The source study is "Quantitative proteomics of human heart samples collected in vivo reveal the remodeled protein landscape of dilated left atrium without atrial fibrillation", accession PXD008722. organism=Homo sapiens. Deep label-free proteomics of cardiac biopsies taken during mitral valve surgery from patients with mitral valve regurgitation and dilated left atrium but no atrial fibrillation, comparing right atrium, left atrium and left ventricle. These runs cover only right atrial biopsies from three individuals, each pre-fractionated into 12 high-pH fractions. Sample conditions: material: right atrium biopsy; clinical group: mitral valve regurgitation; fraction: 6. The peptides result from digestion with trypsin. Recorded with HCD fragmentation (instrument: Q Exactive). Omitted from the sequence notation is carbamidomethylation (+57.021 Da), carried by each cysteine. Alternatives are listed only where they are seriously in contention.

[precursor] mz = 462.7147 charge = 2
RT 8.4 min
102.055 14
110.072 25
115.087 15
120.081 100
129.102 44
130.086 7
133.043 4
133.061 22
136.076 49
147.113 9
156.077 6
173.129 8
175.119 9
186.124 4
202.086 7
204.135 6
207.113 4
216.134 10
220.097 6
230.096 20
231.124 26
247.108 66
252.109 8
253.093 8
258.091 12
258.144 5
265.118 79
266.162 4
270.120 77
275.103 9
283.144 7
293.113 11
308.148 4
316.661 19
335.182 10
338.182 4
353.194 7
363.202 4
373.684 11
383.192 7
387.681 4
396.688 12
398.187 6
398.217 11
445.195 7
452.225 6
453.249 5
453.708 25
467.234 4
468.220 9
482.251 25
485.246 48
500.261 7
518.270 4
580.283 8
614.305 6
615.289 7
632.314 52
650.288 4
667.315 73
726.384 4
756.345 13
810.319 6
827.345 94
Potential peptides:
* EYFSKHN (confidence 99%)
Precursor mass error: +1.2 ppm
Explained intensity: 54%
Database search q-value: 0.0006
Species: Homo sapiens
Residues the ladder does not order: E1-Y2
Assigned peaks: immonium F (120.081), a2 (265.118), y2 (270.120), y5 (632.314), immonium Y (136.076), y4 (485.246), immonium H (110.072), prec-H2O++ (453.708), y1 (133.061), y5++ (316.661), a1 (102.055), b6++ (396.688), b2 (293.113), y3 (398.217), SK internal (216.134), SKH-H2O internal (335.182), y4-NH3 (468.220), b2-H2O (275.103), y2-NH3 (253.093), y2-H2O (252.109), FSKH internal (500.261), SKH internal (353.194), y5-NH3 (615.289), y5-H2O (614.305), FSK internal (363.202), y4-H2O (467.234), y5-NH3++ (308.148), b6-H2O++ (387.681), KH internal (266.162)